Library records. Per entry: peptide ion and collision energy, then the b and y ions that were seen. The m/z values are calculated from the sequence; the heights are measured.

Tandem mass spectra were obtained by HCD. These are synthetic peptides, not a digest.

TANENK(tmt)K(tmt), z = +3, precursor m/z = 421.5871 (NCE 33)
picco 173.092 int. 17 <b2>
picco 367.270 int. 13 <y2(2+)>
picco 376.276 int. 19 <y1>
picco 424.292 int. 34 <y3(2+)>
picco 488.813 int. 39 <y4(2+)>
picco 545.835 int. 100 <y5(2+)>
picco 581.353 int. 11 <y6(2+)>

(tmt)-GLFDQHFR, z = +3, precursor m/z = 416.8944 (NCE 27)
picco 175.119 int. 19 <y1>
picco 230.127 int. 30 <y3(2+)>
picco 287.192 int. 9 <b1>
picco 294.156 int. 18 <y4(2+)>
picco 322.187 int. 63 <y2>
picco 351.670 int. 8 <y5(2+)>
picco 400.276 int. 73 <b2>
picco 425.204 int. 4 <y6(2+)>
picco 459.246 int. 54 <y3>
picco 464.248 int. 5 <b6(2+)>
picco 537.782 int. 1 <b7(2+)>
picco 547.344 int. 33 <b3>
picco 587.305 int. 15 <y4>
picco 662.371 int. 100 <b4>
picco 702.332 int. 14 <y5>
picco 790.430 int. 20 <b5>
picco 849.400 int. 1 <y6>

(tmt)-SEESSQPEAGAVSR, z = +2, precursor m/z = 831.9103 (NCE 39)
picco 175.119 int. 76 <y1>
picco 262.151 int. 21 <y2>
picco 317.202 int. 47 <b1>
picco 361.219 int. 10 <y3>
picco 432.257 int. 9 <y4>
picco 446.245 int. 60 <b2>
picco 489.278 int. 21 <y5>
picco 560.315 int. 85 <y6>
picco 575.287 int. 58 <b3>
picco 662.319 int. 33 <b4>
picco 689.358 int. 5 <y7>
picco 749.352 int. 33 <b5>
picco 786.410 int. 73 <y8>
picco 877.410 int. 100 <b6>
picco 914.469 int. 10 <y9>
picco 974.463 int. 2 <b7>
picco 1001.501 int. 16 <y10>
picco 1088.533 int. 31 <y11>
picco 1103.505 int. 20 <b8>
picco 1174.542 int. 7 <b9>
picco 1217.576 int. 16 <y12>
picco 1231.564 int. 6 <b10>
picco 1302.601 int. 8 <b11>
picco 1346.618 int. 7 <y13>
picco 1401.670 int. 2 <b12>
picco 1488.702 int. 4 <b13>

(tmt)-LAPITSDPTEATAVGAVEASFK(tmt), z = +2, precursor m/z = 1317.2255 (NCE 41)
picco 343.254 int. 100 <b1>
picco 376.276 int. 39 <y1>
picco 414.291 int. 93 <b2>
picco 511.344 int. 14 <b3>
picco 523.344 int. 22 <y2>
picco 610.376 int. 22 <y3>
picco 624.428 int. 19 <b4>
picco 681.413 int. 21 <y4>
picco 725.476 int. 9 <b5>
picco 810.456 int. 14 <y5>
picco 812.508 int. 5 <b6>
picco 909.524 int. 10 <y6>
picco 927.535 int. 37 <b7>
picco 980.561 int. 5 <y7>
picco 1037.583 int. 17 <y8>
picco 1136.651 int. 5 <y9>
picco 1254.678 int. 3 <b10>
picco 1308.736 int. 2 <y11>
picco 1379.773 int. 2 <y12>

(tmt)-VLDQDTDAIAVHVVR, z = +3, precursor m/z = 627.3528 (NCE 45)
picco 175.119 int. 41 <y1>
picco 255.661 int. 13 <y4(2+)>
picco 274.187 int. 14 <y2>
picco 305.195 int. 3 <y5(2+)>
picco 329.239 int. 65 <b1>
picco 340.714 int. 1 <y6(2+)>
picco 373.256 int. 20 <y3>
picco 442.323 int. 50 <b2>
picco 510.315 int. 24 <y4>
picco 557.350 int. 100 <b3>
picco 609.383 int. 16 <y5>
picco 680.420 int. 37 <y6>
picco 685.408 int. 20 <b4>
picco 793.504 int. 12 <y7>
picco 800.435 int. 30 <b5>
picco 864.541 int. 9 <y8>
picco 901.483 int. 3 <b6>
picco 979.568 int. 4 <y9>
picco 1016.510 int. 23 <b7>
picco 1087.547 int. 6 <b8>

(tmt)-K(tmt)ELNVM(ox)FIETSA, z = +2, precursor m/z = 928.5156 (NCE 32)
picco 177.087 int. 8 <y2>
picco 278.135 int. 6 <y3>
picco 407.177 int. 3 <y4>
picco 587.428 int. 7 <b1>
picco 595.354 int. 100 <b6(2+)>
picco 668.889 int. 88 <b7(2+)>
picco 716.471 int. 7 <b2>
picco 725.431 int. 36 <b8(2+)>
picco 789.952 int. 38 <b9(2+)>
picco 829.555 int. 6 <b3>
picco 840.476 int. 8 <b10(2+)>
picco 883.992 int. 2 <b11(2+)>
picco 943.598 int. 15 <b4>
picco 1042.666 int. 13 <b5>
picco 1189.702 int. 5 <b6>
picco 1336.770 int. 3 <b7>

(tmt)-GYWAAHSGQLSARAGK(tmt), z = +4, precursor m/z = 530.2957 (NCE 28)
picco 447.591 int. 53 <y11(3+)>
picco 458.237 int. 27 <b6(2+)>
picco 471.270 int. 13 <y12(3+)>
picco 501.753 int. 20 <b7(2+)>
picco 558.838 int. 47 <y9(2+)>
picco 602.354 int. 100 <y10(2+)>
picco 636.334 int. 7 <b3>
picco 670.883 int. 20 <y11(2+)>
picco 706.402 int. 7 <y12(2+)>
picco 707.371 int. 13 <b4>
picco 778.409 int. 27 <b5>

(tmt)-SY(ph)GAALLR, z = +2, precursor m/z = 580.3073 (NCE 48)
picco 175.119 int. 100 <y1>
picco 288.203 int. 16 <y2>
picco 317.202 int. 13 <b1>
picco 401.287 int. 8 <y3>
picco 472.324 int. 7 <y4>
picco 543.361 int. 4 <y5>
picco 560.232 int. 5 <b2>
picco 600.383 int. 7 <y6>
picco 617.253 int. 21 <b3>
picco 688.290 int. 52 <b4>
picco 759.328 int. 43 <b5>
picco 843.412 int. 3 <y7>
picco 872.412 int. 6 <b6>

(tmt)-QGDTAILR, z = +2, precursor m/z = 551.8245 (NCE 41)
picco 175.119 int. 99 <y1>
picco 288.203 int. 11 <y2>
picco 358.229 int. 18 <b1>
picco 401.287 int. 5 <y3>
picco 415.250 int. 5 <b2>
picco 472.324 int. 7 <y4>
picco 530.277 int. 50 <b3>
picco 573.372 int. 71 <y5>
picco 631.325 int. 43 <b4>
picco 688.399 int. 4 <y6>
picco 702.362 int. 100 <b5>
picco 745.420 int. 19 <y7>
picco 815.446 int. 34 <b6>

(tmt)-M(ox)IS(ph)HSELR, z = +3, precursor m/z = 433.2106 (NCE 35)
picco 175.119 int. 40 <y1>
picco 288.203 int. 47 <y2>
picco 321.172 int. 10 <y5(2+)>
picco 377.206 int. 20 <b1>
picco 417.246 int. 23 <y3>
picco 490.290 int. 9 <b2>
picco 504.278 int. 100 <y4>
picco 641.337 int. 5 <y5>

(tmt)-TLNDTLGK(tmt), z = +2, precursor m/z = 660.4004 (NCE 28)
picco 331.218 int. 30 <b1>
picco 376.276 int. 25 <y1>
picco 433.297 int. 28 <y2>
picco 444.302 int. 22 <b2>
picco 546.381 int. 12 <y3>
picco 558.345 int. 12 <b3>
picco 647.429 int. 88 <y4>
picco 673.372 int. 100 <b4>
picco 762.456 int. 11 <y5>
picco 774.419 int. 11 <b5>
picco 876.499 int. 16 <y6>
picco 887.504 int. 10 <b6>
picco 944.525 int. 8 <b7>
picco 989.583 int. 12 <y7>

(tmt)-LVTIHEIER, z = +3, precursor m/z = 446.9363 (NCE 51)
picco 175.119 int. 41 <y1>
picco 304.162 int. 5 <y2>
picco 343.254 int. 100 <b1>
picco 417.246 int. 9 <y3>
picco 442.323 int. 53 <b2>
picco 543.370 int. 21 <b3>
picco 546.288 int. 12 <y4>
picco 656.454 int. 2 <b4>
picco 683.347 int. 3 <y5>